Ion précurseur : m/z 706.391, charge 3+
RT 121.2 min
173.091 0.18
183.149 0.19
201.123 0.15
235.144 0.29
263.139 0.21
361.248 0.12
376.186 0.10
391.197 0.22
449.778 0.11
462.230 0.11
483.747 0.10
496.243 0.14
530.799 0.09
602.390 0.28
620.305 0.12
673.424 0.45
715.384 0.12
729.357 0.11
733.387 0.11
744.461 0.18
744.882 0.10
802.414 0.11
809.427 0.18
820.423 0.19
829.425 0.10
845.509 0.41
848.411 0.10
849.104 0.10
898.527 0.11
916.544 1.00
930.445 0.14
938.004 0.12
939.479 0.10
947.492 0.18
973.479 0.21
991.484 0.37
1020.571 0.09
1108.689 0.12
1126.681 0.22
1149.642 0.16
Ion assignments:
361.25	y3+ +TLK
602.39	y6+ +GIA
673.42	y7+ +A
744.46	y8+ +A
845.51	y9+ +T
916.54	y10+ +A
1126.68	y12+ +PI
263.14	b2+ +VY
391.20	b3+ +Q
462.23	b4+ +A
620.31	b6+ +GT
733.39	b7+ +L
820.42	b8+ +S
991.48	b10+ +GN
898.53	y10-H2O+
802.41	b8-H2O+
973.48	b10-H2O+
235.14	a2+
173.09	internal AT
201.12	internal LS
Ranking: {"VYQAGTLSGNPIATAAGIATLK": "99%"}
Modified residues: none
Elemental formula: C94H157N25O30
Calculated monoisotopic mass: 2116.1528 Da
Backbone bonds with an ion: 13 of 21
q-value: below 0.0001
Protein's organism: [Clostridium] asparagiforme
Precursor neutral mass: 2116.151 Da
Order taken from the database: V1-Y2, G5-T6, G9-N10, P11-I12, G17-A19, T20-K22

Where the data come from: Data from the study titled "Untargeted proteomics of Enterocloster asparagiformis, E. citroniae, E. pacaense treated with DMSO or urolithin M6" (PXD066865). Sample conditions: material: cell lysate; treatment: vehicle (DMSO); time: 4 h. Digestion: trypsin. The spectra were recorded on Orbitrap Fusion.